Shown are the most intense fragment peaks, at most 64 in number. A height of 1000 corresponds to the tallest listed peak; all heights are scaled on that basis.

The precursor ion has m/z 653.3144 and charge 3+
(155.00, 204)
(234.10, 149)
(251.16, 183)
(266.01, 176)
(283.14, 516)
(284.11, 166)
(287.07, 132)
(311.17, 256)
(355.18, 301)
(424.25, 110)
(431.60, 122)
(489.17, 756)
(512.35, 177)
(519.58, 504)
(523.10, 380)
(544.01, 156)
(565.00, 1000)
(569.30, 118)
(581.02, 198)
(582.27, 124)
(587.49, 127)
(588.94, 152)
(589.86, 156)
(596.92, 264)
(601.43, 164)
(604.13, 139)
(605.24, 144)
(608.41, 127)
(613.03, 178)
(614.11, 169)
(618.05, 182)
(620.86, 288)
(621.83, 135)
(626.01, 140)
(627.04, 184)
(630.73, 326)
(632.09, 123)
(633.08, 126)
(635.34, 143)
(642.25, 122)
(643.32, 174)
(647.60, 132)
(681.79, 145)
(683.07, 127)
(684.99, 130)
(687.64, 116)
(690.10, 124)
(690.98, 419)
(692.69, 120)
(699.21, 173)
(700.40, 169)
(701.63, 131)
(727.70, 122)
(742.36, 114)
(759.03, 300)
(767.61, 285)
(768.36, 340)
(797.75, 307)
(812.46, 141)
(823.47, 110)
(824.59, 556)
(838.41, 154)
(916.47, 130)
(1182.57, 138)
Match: YFLHQSHEER(+10)EHAEK(+8) (secure)
Modifications: a heavy SILAC label on R10 and a heavy SILAC label on K15
Monoisotopic mass: 1956.9197 Da
Matched intensity: 27%
Protein match: Ferritin heavy chain (FTH1, P02794)
Observed mass: 1956.921 Da
Fragment assignments: 155.00 y1, 266.01 y2-H2O, 283.14 a2, 311.17 b2, 355.18 y3, 424.25 b3, 523.10 y8++, 604.13 y5-NH3, 635.34 y10++, 647.60 parent-H2O+++, 699.21 y11++, 768.36 y12++, 824.59 y13++, 916.47 y7, 1182.57 y9

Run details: Origin (species): Homo sapiens. The instrument in this experiment was Orbitrap Fusion. Fragment tolerance: 0.5 m/z.